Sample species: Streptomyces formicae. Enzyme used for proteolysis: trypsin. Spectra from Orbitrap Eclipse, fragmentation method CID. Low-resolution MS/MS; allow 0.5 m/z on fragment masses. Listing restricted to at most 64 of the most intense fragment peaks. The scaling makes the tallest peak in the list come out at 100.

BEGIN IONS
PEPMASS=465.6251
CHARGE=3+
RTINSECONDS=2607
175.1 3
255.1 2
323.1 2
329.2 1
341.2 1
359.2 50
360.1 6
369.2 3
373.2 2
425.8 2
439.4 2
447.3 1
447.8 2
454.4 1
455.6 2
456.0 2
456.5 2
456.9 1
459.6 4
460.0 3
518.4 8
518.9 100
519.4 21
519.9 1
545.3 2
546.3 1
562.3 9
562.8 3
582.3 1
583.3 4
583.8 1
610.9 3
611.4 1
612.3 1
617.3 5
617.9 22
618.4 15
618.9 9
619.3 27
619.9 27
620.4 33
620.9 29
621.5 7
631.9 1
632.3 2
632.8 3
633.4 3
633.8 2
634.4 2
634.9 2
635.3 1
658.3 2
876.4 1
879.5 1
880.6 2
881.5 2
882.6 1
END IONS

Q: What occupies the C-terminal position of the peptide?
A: Arginine (R).

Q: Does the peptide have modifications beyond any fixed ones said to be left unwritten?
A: Yes, it bears a TMTpro tag on the N-terminus and a TMTpro tag on K1.

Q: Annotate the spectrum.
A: 175.1: y1 +R; 359.2: y3 +SP; 369.2: b1²⁺ +(tmtpro)-K(tmtpro); 425.8: b2²⁺ +L; 518.9: b4²⁺ +AD; 562.3: b5²⁺ +S; 610.9: b6²⁺ +P; 255.1: y2-NH3; 360.1: y3 M+1

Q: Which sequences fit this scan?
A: (tmtpro)-K(tmtpro)LADSPR [98%]

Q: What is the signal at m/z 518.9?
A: m/z 518.9 is assigned as b4²⁺, that is, the first 4 residues (KLAD), charge 2+.